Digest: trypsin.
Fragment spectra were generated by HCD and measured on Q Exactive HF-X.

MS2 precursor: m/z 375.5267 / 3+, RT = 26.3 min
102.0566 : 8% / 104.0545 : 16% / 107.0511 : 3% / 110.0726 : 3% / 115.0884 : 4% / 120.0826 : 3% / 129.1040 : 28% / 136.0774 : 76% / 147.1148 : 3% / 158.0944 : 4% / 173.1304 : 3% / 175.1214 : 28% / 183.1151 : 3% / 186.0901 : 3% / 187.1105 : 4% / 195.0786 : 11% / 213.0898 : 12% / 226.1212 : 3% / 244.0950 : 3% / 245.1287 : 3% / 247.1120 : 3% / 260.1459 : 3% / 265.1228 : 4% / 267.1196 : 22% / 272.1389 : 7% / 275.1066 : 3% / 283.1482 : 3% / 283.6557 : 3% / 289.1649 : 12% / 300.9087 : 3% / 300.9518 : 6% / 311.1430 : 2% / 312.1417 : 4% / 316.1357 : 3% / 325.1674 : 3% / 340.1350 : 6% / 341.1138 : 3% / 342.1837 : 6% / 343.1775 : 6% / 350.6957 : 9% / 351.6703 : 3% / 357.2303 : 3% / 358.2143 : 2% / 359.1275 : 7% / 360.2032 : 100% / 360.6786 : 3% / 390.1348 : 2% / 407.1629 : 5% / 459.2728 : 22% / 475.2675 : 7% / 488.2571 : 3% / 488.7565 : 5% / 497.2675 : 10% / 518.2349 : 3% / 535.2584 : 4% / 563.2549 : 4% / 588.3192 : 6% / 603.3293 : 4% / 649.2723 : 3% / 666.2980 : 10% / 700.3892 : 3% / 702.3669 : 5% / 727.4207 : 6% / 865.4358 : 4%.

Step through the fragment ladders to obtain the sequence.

Taking the precursor at m/z 375.5267 with its charge of 3+, we get a neutral mass of 1123.558 Da.

Stepping through the y ions from the C-terminus, beginning from water plus a proton (19.018):
y1 175.1214: +156.1036 = R
y2 289.1649: +114.0435 = N
y3 360.2032: +71.0383 = A
y4 459.2728: +99.0696 = V
y5 588.3192: +129.0464 = E
y6 702.3669: +114.0477 = N
y7 865.4358: +163.0689 = Y
Subtracting the last y ion from MH+: 259.13 = tentatively C + R, or K + M, order unknown

The b ions, taken from the N-terminus, build up from a proton (1.007):
b2 260.1459: +259.1386 = tentatively K + M, order unknown
b ion 666.2980: +406.1521 = unidentified residues

Sequence with mass gaps: (259.1386 Da)YNEVANR.

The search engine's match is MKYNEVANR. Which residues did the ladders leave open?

- MK: calculated 259.135, observed 259.1386
Total: 1123.544 Da calculated, 1123.558 Da from the precursor.

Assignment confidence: firm, 99%
Peaks accounted for:
- imm E, 102.0566
- imm M, 104.0545
- imm Y, 136.0774
- y1-NH3, 158.0944
- y1, 175.1214
- internal AN, 186.0901
- internal NE, 244.0950
- b2, 260.1459
- y2-NH3, 272.1389
- y2, 289.1649
- y3-NH3, 343.1775
- y3, 360.2032
- internal YNE, 407.1629
- y4, 459.2728
- y8-H2O++, 488.2571
- y8-NH3++, 488.7565
- y8++, 497.2675
- internal KYNE, 535.2584
- y5, 588.3192
- b5-NH3, 649.2723
- b5, 666.2980
- y6, 702.3669
- y7, 865.4358